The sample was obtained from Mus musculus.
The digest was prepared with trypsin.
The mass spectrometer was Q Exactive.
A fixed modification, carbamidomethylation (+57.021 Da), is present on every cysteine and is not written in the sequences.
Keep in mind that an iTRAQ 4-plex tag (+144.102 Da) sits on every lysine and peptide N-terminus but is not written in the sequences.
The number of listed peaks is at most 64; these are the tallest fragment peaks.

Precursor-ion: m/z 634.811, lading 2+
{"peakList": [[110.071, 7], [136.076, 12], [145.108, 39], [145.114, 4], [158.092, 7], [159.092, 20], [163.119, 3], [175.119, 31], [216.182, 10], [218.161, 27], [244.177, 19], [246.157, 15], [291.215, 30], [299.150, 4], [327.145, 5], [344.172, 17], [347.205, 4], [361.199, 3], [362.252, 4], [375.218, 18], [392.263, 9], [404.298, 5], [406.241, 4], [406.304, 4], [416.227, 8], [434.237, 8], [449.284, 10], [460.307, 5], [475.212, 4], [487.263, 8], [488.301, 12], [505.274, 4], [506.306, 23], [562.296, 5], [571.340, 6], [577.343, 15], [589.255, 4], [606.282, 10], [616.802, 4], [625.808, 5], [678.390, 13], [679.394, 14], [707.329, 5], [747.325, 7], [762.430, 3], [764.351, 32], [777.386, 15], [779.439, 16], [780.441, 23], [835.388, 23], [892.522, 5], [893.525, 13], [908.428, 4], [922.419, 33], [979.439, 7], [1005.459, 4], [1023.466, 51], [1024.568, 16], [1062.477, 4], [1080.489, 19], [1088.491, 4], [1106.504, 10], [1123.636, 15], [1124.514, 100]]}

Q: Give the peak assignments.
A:
mz,ion
1023.466,y10
145.108,cleaved tag
922.419,y9
764.351,y7
175.119,y1
218.161,a1
835.388,y8
159.092,immonium W
344.172,y2-NH3
777.386,b8
246.157,b1
606.282,y5
416.227,b3-H2O
487.263,b4-H2O
434.237,b3
158.092,y1-NH3
747.325,y7-NH3
707.329,y6
625.808,prec-H2O++
562.296,b5
589.255,y5-NH3
1005.459,y10-H2O
406.241,a3
505.274,b4
475.212,y3-NH3
908.428,b9
347.205,b2
361.199,y2

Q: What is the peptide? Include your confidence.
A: TTSAGTGGMWR (prob. 99%)

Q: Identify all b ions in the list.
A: b1, b2, b3, b4, b5, b8 and b9.

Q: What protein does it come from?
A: Protein transport protein Sec61 subunit beta (Sec61b, Q9CQS8), residues 47 to 57 (shared; other genes: 1).

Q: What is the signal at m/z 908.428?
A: Identity of m/z 908.428: b9 - the first 9 residues (TTSAGTGGM), charge 1+.

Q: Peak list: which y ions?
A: y1, y2, y5, y6, y7, y8, y9 and y10.